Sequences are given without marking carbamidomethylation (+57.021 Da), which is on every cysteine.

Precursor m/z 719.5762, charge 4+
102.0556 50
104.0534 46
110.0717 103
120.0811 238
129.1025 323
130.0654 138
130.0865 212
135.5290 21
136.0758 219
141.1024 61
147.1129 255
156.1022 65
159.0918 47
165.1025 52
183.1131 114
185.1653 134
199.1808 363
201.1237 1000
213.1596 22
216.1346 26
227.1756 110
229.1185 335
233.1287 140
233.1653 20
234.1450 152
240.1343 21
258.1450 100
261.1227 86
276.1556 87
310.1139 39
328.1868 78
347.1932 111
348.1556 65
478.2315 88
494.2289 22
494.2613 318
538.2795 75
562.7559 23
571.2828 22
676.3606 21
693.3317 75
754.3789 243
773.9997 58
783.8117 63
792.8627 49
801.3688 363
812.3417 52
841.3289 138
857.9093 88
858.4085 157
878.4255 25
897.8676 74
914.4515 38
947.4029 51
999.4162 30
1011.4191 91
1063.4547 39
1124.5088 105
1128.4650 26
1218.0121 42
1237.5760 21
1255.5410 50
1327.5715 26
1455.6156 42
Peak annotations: [(147.11, "y1 +K"), (234.15, "y2 +S"), (494.26, "y4 +PY"), (754.38, "y6 +PY"), (1063.45, "y17(2+)"), (774.00, "y19(3+) +GH"), (1218.01, "y20(2+) +N(+0.98)"), (812.34, "y20(3+)"), (229.12, "b2 +DI"), (328.19, "b3 +V"), (129.10, "y1-H2O"), (130.09, "y1-NH3"), (216.13, "y2-H2O"), (1124.51, "y9-H2O"), (562.76, "y9-H2O(2+)"), (201.12, "a2"), (185.17, "internal-IV-CO"), (213.16, "internal-IV"), (233.13, "internal-PY-CO"), (261.12, "internal-PY"), (310.11, "internal-N(+0.98)GH"), (348.16, "internal-PYS"), (102.06, "immonium E"), (110.07, "immonium H"), (136.08, "immonium Y"), (159.09, "immonium W")]
Candidate: DIVLN(+0.98)GHEDEHRESTWSDPYPYSK
How sure: leaning
Alternative assignments: none found
Precursor neutral mass: 2874.276 Da

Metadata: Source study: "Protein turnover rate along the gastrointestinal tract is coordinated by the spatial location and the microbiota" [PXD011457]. The sample comes from Mus musculus. Experimental condition: fraction: SAX fraction pH 3. The protease used was trypsin. Fragmentation technique: HCD.